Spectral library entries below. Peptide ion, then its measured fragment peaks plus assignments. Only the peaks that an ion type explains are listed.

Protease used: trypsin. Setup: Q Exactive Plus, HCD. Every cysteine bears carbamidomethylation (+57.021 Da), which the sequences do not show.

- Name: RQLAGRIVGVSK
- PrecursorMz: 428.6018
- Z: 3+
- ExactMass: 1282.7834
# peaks
101.071|4 imm(Q),101.107|7 imm(K),112.086|6 imm(R-NH3),129.102|100 y1-H2O,130.086|60 y1-NH3,147.112|54 y1,216.133|16 y2-H2O,217.118|4 y2-NH3,234.144|31 y2,341.707|18 b6 2+,
390.234|5 y4,398.249|8 b3,422.599|8 precursor-H2O 3+,422.927|10 precursor-NH3 3+,447.784|5 b8 2+,467.779|8 b9-NH3 2+,476.294|67 b9 2+,525.829|41 b10 2+,560.339|16 b11-H2O 2+,569.344|45 b11 2+,
665.378|6 b6-NH3,778.472|6 b7-NH3,934.555|6 b9-NH3
$$$$
Confidence in the match: 99%

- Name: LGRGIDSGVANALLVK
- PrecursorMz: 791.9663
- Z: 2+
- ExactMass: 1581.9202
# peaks
129.102|60 y1-H2O,130.086|28 y1-NH3,147.112|58 y1,157.133|6 AL-CO internal,171.112|13 b2,185.128|6 AL internal,186.087|9 AN internal,246.180|35 y2,359.264|17 y3,463.759|6 b10 2+,
472.354|6 y4,520.775|40 b11 2+,547.294|7 b12-H2O 2+,547.783|14 b12-NH3 2+,556.294|100 b12 2+,604.329|9 b13-NH3 2+,612.344|31 b6,612.835|12 b13 2+,783.455|7 precursor-NH3 2+,855.472|15 b9,
926.501|17 b10,971.597|9 y10,1083.594|7 a12,1111.582|35 b12,1196.674|11 a13,1224.669|32 b13,1337.754|24 b14,1436.831|8 b15,1437.825|10 b15 isotope
$$$$
Confidence in the match: 99%

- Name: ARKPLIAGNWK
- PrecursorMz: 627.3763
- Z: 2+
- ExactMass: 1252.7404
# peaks
101.107|8 imm(K),129.102|100 y1-H2O,130.086|41 y1-NH3,147.112|77 y1,159.091|61 imm(W),211.118|16 b2-NH3,228.145|17 b2,316.166|9 y2-NH3,333.191|34 y2,356.238|16 b3,
447.231|8 y3,504.252|14 y4,566.371|8 b5,575.292|17 y5,618.368|10 precursor-H2O 2+,618.873|31 precursor-NH3 2+,651.460|15 a6,679.459|22 b6,750.490|14 b7,807.522|14 b8,
898.503|14 y8,921.559|56 b9,1026.596|11 y9,1079.646|26 a10,1107.622|11 b10
$$$$
Confidence in the match: 99%

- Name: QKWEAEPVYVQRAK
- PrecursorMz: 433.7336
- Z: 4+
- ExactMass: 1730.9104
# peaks
120.080|43 b2-H2O 2+,129.102|100 y1-H2O,130.086|36 y1-NH3,136.075|69 imm(Y),147.112|53 y1,159.090|19 imm(W),169.132|71 PV-CO internal,173.091|10 EA-CO internal,197.127|40 PV internal,201.086|10 EA internal,
201.122|18 y2-NH3,218.149|8 y2,240.132|14 b2-NH3,301.190|7 y5 2+,320.857|23 y8 3+,382.722|22 y6 2+,426.202|10 b7-H2O 2+,480.783|36 y8 2+,502.307|35 y4,536.302|9 y9-H2O 2+,
536.793|7 y9-NH3 2+,555.250|13 b4-NH3,601.374|42 y5,626.288|15 b5-NH3,636.343|14 y11-H2O 2+,747.411|9 y6-NH3,755.331|8 b6-NH3,764.436|86 y6,863.504|21 y7
$$$$
Confidence in the match: 99%

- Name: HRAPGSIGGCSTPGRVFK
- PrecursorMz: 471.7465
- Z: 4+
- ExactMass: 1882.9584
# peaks
130.086|45 y1-NH3,133.043|16 imm(C(cam)),147.112|63 y1,197.127|11 y3 2+,228.133|10 IGG internal,303.656|15 b6 2+,352.216|20 y6 2+,360.199|14 b7 2+,388.710|25 b8 2+,417.220|34 b9 2+,
497.239|14 b10 2+,519.280|11 b5,531.748|10 b11-H2O 2+,583.288|12 y11 2+,588.297|20 b6-H2O,686.400|10 y6-NH3,703.422|100 y6,719.389|11 b7,833.431|11 b9
$$$$
Confidence in the match: 99%